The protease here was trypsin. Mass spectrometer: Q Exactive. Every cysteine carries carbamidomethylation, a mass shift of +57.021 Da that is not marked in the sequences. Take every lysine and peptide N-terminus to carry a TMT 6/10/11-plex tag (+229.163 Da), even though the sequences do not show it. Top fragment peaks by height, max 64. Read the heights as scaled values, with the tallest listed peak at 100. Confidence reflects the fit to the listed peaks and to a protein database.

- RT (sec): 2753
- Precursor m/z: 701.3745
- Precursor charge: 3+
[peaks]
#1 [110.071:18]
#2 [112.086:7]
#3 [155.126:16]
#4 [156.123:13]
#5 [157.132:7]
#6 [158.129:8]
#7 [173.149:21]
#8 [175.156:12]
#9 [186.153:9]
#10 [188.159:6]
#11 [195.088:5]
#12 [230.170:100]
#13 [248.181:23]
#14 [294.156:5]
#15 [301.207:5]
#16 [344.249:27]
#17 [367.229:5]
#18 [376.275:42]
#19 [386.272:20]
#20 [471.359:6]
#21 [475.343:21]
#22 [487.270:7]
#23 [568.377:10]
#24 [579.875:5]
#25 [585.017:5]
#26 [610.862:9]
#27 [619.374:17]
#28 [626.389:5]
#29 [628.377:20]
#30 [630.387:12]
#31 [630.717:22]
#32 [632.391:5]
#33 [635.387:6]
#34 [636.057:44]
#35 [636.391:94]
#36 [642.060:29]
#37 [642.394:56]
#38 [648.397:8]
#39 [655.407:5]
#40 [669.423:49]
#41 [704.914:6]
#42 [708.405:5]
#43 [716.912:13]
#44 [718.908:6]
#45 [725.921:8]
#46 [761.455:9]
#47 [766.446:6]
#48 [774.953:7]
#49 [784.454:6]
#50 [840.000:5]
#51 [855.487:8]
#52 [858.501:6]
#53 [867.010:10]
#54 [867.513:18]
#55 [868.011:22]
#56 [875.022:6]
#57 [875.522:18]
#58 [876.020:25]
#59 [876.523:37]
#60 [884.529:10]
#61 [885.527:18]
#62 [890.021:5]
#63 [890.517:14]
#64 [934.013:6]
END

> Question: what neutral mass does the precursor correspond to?
Computed: 2101.102 Da. Method: (m/z − 1.00728) × 3.

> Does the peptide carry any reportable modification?
Yes, the peptide is modified: phosphorylation on S3 and phosphorylation on S4.

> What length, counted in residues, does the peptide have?
A total of 12 residues.

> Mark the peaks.
mz,ion
376.28,y1
475.34,y2
669.42,y4
784.45,y5
855.49,y6
635.39,y8(2+)
386.27,b1
766.45,y5-H2O
568.38,b3-H3PO4
471.36,a2
110.07,H immonium
112.09,R-NH3 immonium
230.17,cleaved tag

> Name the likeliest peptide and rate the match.
RLS[Phospho]S[Phospho]GKADGHVK (confidence 0.99)

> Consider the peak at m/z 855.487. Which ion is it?
For m/z 855.487, the assignment is y6: the last 6 residues (ADGHVK), charge 1+.

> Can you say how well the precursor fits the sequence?
The theoretical value, m/z 701.3758, yields a relative error of -1.8 ppm.

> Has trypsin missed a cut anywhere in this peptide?
Count: 2. Location: after R1 and K6.